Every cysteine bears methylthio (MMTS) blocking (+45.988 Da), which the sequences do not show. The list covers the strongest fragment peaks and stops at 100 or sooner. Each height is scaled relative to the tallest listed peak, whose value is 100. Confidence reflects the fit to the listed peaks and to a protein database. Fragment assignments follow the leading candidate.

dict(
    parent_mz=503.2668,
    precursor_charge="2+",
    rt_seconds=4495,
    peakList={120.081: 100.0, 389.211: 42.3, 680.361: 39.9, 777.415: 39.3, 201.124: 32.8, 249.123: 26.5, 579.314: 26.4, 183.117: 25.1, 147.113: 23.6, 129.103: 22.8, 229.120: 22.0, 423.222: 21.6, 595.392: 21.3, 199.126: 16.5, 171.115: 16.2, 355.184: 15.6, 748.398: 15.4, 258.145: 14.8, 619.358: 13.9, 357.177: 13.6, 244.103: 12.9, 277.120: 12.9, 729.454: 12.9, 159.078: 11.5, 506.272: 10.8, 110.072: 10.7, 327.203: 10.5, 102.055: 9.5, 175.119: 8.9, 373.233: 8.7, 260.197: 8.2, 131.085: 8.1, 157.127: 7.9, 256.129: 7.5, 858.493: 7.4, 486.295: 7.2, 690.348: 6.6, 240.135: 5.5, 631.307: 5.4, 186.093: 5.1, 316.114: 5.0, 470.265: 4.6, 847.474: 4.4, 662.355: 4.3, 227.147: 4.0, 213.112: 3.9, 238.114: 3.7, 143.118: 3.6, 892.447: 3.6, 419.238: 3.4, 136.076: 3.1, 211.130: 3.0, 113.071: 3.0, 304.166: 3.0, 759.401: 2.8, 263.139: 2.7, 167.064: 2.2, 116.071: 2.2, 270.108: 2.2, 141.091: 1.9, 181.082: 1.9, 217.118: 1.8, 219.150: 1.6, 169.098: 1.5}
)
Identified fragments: 147.113 = y1 +K, 423.222 = y3 +FE, 579.314 = y5 +GV, 680.361 = y6 +T, 777.415 = y7 +P, 389.211 = y7^2, 892.447 = y8 +D, 229.120 = b2 +LD, 129.103 = y1-H2O, 258.145 = y2-H2O, 662.355 = y6-H2O, 759.401 = y7-H2O, 201.124 = a2, 159.078 = internal-TG, 249.123 = internal-FE-CO, 256.129 = internal-PTG, 277.120 = internal-FE, 304.166 = internal-GVF, 631.307 = internal-PTGVFE, 102.055 = imm(E), 120.081 = imm(F)
Putative peptide: LDPTGVFEK
Conf.: very strong
Lower-ranked matches: -
Elemental formula: C46H72N10O15 | Monoisotopic mass: 1004.5179 Da | Precursor error: +1.2 ppm | Cleavages seen: 6 of 8 | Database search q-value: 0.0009 | Source protein: 2,4-dienoyl-CoA reductase [(3E)-enoyl-CoA-producing], mitochondrial (DECR1, A0A8V0YG03) | Taxon: Gallus gallus | Precursor neutral mass: 1004.519 Da

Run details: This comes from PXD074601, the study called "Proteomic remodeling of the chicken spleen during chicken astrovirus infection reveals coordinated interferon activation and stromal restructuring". This one is from Gallus gallus. Sample details: strain: specific-pathogen-free White Leghorn; material: spleen; time: 4 days post-infection. Digestion protease: trypsin. Data were collected on Q Exactive.